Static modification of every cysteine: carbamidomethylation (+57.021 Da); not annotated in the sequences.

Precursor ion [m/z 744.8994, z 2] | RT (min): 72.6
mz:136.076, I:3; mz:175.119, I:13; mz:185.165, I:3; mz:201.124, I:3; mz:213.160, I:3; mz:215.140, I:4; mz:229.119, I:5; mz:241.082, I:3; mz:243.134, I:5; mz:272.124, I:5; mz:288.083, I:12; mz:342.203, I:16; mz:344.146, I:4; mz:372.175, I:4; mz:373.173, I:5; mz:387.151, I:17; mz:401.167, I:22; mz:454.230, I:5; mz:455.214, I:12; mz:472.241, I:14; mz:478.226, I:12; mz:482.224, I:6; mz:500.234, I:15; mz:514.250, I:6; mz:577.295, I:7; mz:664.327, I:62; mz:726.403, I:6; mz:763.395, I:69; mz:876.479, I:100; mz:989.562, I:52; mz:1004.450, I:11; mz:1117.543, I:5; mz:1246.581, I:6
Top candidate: VGDDLILVSVSSER (prob. 0.99)
Molecular formula: C63H109N17O24
Calculated monoisotopic mass: 1487.7831 Da
Mass error: +0.7 ppm
Backbone bonds with an ion: 9 of 13
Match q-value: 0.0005
Annotation:
876.479  y8
763.395  y7
664.327  y6
989.562  y9
401.167  int GDDL
387.151  b4
342.203  int DLI
500.234  b5
472.241  a5
175.119  y1
478.226  y4
288.083  int GDD
577.295  y5
726.403  b7
482.224  b5-H2O
272.124  b3
229.119  int DL
344.146  int DDL
185.165  int LV-CO
213.160  int LV
201.124  int DL-CO

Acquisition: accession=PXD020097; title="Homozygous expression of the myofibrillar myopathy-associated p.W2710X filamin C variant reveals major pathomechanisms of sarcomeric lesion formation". The sample originates from Mus musculus. The sample: material: soleus muscle fiber sarcoplasm, laser-microdissected; extract: tryptic digest. The protein sample was treated with trypsin for digestion. Measurements were performed with Q Exactive as the instrument.